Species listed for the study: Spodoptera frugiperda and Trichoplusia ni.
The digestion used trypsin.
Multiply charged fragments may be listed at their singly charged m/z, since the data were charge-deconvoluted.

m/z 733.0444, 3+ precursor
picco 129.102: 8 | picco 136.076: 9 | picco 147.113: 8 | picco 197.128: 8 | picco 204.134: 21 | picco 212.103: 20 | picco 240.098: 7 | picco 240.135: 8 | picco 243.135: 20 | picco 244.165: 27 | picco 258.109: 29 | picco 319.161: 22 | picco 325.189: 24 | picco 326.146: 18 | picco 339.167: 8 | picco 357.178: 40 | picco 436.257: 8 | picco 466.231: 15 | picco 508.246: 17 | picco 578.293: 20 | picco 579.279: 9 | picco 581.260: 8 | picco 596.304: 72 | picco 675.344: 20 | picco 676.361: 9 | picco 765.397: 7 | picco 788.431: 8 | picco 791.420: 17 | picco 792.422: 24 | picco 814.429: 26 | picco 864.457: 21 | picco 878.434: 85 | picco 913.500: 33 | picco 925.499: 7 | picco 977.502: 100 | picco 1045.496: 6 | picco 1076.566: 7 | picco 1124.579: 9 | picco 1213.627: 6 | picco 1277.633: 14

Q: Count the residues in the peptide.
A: 21 residues in total.

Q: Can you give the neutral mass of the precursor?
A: From (m/z − 1.00728) × 3 we get 2196.111 Da.

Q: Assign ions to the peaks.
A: 147.11 y1 +K, 244.17 y2 +P, 676.36 y6, 878.43 y8 +SD, 977.50 y9 +V, 1076.57 y10 +V, 1277.63 y12 +SN, 258.11 b2 +QE, 357.18 b3 +V, 596.30 b6 +PAA, 792.42 b8 +PV, 129.10 y1-H2O, 814.43 y8-CH4SO, 913.50 y9-CH4SO, 240.10 b2-H2O, 339.17 b3-H2O, 508.25 b5-NH3, 578.29 b6-H2O, 579.28 b6-NH3, 675.34 b7-H2O, 197.13 VP internal, 240.14 PAA internal, 325.19 PVQ internal, 436.26 PAAPV internal

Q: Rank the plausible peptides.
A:
1) QEVPAAPVQSNVVSDIM[+15.9949]ATPK (0.99)